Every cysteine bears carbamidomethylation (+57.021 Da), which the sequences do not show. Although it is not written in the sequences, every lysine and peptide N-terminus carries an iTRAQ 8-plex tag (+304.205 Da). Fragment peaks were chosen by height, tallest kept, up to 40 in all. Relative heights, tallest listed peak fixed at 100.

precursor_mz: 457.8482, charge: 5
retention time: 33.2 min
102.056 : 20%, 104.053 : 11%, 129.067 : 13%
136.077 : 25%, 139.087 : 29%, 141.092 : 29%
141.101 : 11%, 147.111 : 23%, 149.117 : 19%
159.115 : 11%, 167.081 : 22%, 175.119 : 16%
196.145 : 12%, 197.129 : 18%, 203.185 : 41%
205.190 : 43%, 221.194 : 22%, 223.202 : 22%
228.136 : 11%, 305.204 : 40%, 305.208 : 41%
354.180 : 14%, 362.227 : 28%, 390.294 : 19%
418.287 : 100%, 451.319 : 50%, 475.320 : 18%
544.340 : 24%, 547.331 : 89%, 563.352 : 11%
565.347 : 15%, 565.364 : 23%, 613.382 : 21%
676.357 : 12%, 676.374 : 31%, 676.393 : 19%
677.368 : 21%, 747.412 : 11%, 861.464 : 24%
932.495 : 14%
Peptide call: LEEAGGATSVQIEMNK (fairly confident, 90%)
PTMs: only the fixed ones | Molecular formula: C83[13C]14H165N25[15N]2O33S | Monoisotopic mass: 2284.2194 Da | Mass error: -6.5 ppm | Bond coverage: 7 of 15 | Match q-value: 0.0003 | Protein match: Myosin-7 (MYH7, A0ABI7YM36) | Location: 1150-1165 | Organism: Felis catus | Neutral mass: 2284.205 Da
Peak labels:
* 102.056 = Imm-E
* 104.053 = Imm-M
* 305.208 = cleaved tag
* 390.294 = a1
* 451.319 = y1
* 547.331 = b2
* 565.364 = y2
* 676.374 = b3
* 677.368 = y9^2+
* 747.412 = b4
* 861.464 = b6
* 932.495 = b7

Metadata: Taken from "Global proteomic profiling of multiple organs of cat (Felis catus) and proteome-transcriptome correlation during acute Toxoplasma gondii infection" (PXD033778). The origin of the sample is Felis catus. The digestion used trypsin. Analysis was carried out on TripleTOF 5600.